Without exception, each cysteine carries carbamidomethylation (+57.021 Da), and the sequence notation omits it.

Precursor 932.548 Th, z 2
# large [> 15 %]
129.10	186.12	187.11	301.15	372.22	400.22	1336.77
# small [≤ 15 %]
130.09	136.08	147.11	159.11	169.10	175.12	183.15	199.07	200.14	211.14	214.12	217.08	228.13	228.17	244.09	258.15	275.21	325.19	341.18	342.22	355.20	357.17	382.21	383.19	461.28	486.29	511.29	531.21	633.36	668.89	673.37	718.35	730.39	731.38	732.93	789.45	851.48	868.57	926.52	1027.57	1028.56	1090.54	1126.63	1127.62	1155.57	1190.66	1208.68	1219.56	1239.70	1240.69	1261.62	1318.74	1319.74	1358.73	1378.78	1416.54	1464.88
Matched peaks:
  147.11 y(1) +K
  486.29 y(4) +PLE
  633.36 y(5) +F
  789.45 y(6) +R
  926.52 y(7) +H
  1027.57 y(8) +T
  1126.63 y(9) +V
  1336.77 y(11) +PL
  668.89 y(11)^2+
  1464.88 y(12) +K
  732.93 y(12)^2+
  187.11 b(2) +SV
  301.15 b(3) +N
  400.22 b(4) +V
  1378.78 b(12)
  129.10 y(1)-H2O
  130.09 y(1)-NH3
  258.15 y(2)-H2O
  1318.74 y(11)-H2O
  1319.74 y(11)-NH3
  169.10 b(2)-H2O
  382.21 b(4)-H2O
  383.19 b(4)-NH3
  511.29 b(5)-NH3
  461.28 b(9)-NH3^2+
  159.11 a(2)
  372.22 a(4)
  183.15 internal PL-CO
  186.12 internal VN-CO
  211.14 internal PL
  214.12 internal VN
  228.17 internal VK
  342.22 internal NVK
Match: SVNVKPLVTHRFPLEK (confidence 0.99)
Monoisotopic mass: 1863.0731 Da
Protein: Sorbitol dehydrogenase (SORD, Q00796)
Protein positions: 315-330
Observed mass: 1863.081 Da

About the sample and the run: Taxon: Homo sapiens. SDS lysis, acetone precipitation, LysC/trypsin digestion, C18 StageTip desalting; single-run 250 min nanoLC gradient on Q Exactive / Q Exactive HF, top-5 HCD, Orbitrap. Proteins were proteolysed with trypsin. Acquired with HCD fragmentation.